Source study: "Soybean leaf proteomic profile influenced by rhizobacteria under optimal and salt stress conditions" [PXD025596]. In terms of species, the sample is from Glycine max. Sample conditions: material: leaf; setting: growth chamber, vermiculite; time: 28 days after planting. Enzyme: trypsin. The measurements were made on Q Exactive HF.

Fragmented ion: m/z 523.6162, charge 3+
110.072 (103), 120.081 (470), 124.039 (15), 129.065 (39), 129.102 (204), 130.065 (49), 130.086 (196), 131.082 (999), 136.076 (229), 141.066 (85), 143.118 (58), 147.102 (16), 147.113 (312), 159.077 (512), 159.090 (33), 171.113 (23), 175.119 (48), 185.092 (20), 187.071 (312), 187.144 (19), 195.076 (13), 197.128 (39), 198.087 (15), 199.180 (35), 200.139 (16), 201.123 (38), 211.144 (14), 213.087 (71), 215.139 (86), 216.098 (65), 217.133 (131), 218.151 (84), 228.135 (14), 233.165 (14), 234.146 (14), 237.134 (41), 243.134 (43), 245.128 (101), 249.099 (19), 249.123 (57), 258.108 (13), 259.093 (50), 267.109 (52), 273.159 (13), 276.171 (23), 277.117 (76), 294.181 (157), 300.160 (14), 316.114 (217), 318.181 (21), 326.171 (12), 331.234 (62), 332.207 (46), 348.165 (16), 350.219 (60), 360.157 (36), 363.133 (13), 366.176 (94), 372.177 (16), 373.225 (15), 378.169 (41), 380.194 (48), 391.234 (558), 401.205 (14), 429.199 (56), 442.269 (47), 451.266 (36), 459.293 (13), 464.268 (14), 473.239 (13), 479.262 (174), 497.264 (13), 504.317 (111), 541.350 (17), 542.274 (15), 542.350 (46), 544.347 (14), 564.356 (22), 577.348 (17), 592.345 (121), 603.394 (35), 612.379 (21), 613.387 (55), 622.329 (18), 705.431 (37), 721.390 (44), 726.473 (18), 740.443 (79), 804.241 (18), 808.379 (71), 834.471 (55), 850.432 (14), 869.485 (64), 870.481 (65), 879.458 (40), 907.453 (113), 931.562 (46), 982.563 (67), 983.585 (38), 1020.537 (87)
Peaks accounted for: 147.113 (y1 +K), 294.181 (y2 +F), 391.234 (y3 +P), 504.317 (y4 +I), 740.443 (y6 +HV), 869.485 (y7 +E), 982.563 (y8 +L), 159.077 (b2 +SA), 216.098 (b3 +G), 129.102 (y1-18), 130.086 (y1-17), 276.171 (y2-18), 373.225 (y3-18), 141.066 (b2-18), 198.087 (b3-18), 131.082 (a2), 129.065 (int AG), 187.071 (int GE), 211.144 (int IP), 215.139 (int EL-28), 217.133 (int PF-28), 237.134 (int HV), 243.134 (int EL), 245.128 (int PF), 249.099 (int EH-18), 258.108 (int AGE), 259.093 (int EE), 267.109 (int EH), 316.114 (int GEE), 348.165 (int EHV-18), 350.219 (int HVI), 366.176 (int EHV), 372.177 (int EEL), 380.194 (int LEH), 429.199 (int GEEL), 479.262 (int LEHV), 110.072 (immonium H), 120.081 (immonium F), 870.481 (y7 isotope)
Interpretation: SAGEELLEHVIPFK, firm
Modified residues: none | Calculated monoisotopic mass: 1567.8246 Da | Matched intensity: 71% | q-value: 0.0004 | Protein match: Small ribosomal subunit protein bS1c (LOC100810511, I1L0M6) | Position in protein: 212-225 | Organism: Glycine max